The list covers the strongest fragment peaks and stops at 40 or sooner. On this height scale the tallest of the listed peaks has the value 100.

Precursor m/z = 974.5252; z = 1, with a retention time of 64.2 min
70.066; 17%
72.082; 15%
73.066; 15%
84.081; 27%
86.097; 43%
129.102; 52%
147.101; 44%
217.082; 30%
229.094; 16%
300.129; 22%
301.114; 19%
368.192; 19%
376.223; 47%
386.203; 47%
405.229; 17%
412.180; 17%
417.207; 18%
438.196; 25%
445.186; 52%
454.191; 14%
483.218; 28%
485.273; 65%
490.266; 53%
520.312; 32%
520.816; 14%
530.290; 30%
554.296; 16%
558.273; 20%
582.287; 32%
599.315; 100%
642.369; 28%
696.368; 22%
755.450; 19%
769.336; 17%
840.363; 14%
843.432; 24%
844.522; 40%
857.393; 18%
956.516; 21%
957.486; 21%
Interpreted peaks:
mz,ion
70.07,immonium P
72.08,immonium V
84.08,immonium K-NH3
86.10,immonium L/I
368.19,b4-H2O
376.22,y3
386.20,b4
485.27,b5
490.27,y4
582.29,b6-NH3
599.32,b6
696.37,b7
843.43,b8
956.52,prec-H2O
Possible identities: {"GEKAVNPFL": 0.90}
Modifications: none
Intensity explained: 45%
Protein: Cytoskeleton-associated protein 5 (CKAP5, Q14008)
Position in protein: 471-479
Organism: Homo sapiens
Precursor neutral mass: 973.518 Da

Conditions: Taxon: Homo sapiens. Sample conditions: strain: HMy2.C1R transfected with HLA-B*40:02; material: B lymphoblastoid cells; extract: HLA class I-bound peptides (W6/32 immunoaffinity, acid elution). Take into account that no protease digestion was applied to these peptides. The peptide ions were fragmented by HCD; the mass spectrometer was Q Exactive.